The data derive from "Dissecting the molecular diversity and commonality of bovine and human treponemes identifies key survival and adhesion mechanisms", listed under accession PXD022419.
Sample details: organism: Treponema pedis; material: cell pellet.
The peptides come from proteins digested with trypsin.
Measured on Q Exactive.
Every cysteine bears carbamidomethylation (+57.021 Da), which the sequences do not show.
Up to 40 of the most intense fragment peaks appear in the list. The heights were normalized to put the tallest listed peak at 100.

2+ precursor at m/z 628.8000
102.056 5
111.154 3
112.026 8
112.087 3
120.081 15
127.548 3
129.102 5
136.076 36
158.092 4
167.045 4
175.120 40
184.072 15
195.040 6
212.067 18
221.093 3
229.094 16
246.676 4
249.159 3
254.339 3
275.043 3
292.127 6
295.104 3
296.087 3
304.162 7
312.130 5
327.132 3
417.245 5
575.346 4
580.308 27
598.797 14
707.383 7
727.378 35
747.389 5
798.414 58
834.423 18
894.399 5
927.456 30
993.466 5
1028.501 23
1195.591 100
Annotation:
175.120: y1
304.162: y2
417.245: y3
580.308: y4
727.378: y5
798.414: y6
927.456: y7
1028.501: y8
229.094: b2
158.092: y1-NH3
212.067: b2-NH3
312.130: b3-H2O
102.056: imm E
112.087: imm R-NH3
120.081: imm F
136.076: imm Y
Call: NNTEAFYIER [0.99]
Modifications: none
Elemental formula: C55H81N15O19
Calculated mass: 1255.5833 Da
Mass error: +1.7 ppm
Intensity explained: 58%
Protein match: Uncharacterized protein (TPE_2443, S5ZQH7)
Location: 128-137
Residues whose order the peaks leave open: none